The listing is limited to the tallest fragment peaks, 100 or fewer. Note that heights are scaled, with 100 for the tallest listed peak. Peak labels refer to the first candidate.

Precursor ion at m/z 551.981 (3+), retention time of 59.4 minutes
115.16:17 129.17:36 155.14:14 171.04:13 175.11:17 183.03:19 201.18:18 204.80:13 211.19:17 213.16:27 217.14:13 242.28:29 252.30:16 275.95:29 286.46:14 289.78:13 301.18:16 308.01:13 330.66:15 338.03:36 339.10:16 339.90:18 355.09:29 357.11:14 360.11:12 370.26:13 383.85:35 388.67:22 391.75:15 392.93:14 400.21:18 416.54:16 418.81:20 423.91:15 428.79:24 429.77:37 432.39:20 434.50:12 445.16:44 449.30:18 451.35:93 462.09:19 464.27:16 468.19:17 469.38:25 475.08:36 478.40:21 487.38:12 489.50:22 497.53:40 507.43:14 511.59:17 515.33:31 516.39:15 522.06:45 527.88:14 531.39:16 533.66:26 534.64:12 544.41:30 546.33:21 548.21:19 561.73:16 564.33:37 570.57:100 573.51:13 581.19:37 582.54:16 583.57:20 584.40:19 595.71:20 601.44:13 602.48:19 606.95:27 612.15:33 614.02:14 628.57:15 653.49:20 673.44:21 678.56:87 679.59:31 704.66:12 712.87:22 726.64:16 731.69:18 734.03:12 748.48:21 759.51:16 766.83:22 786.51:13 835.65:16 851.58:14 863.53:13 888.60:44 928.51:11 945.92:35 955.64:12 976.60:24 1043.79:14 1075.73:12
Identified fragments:
y1: 175.11
b2: 242.28
y2: 338.03
b8²⁺: 383.85
b9²⁺: 432.39
y7²⁺: 445.16
y3: 451.35
b5: 515.33
y9²⁺: 522.06
precursor-H2O³⁺: 546.33
y10²⁺: 570.57
b12²⁺: 602.48
y5: 678.56
y5 isotope: 679.59
b9: 863.53
y7: 888.60
b10: 976.60
Best candidate: LKDTGPPGPLQVIYR
Assignment confidence: almost certain
Mods: none | Intensity explained: 31% | Cleavages seen: 9 of 14 | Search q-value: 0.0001

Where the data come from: Taxon: Methylorubrum extorquens PA1. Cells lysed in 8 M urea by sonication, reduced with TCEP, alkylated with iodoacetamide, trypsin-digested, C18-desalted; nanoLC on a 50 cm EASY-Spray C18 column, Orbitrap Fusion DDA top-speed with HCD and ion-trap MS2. Experimental condition: strain: PA1; material: bacterial cells. The peptides come from proteins digested with trypsin. Peptides were fragmented with HCD and the spectra were recorded on Orbitrap Fusion. Fragment masses are of low resolution, good to about 0.5 m/z.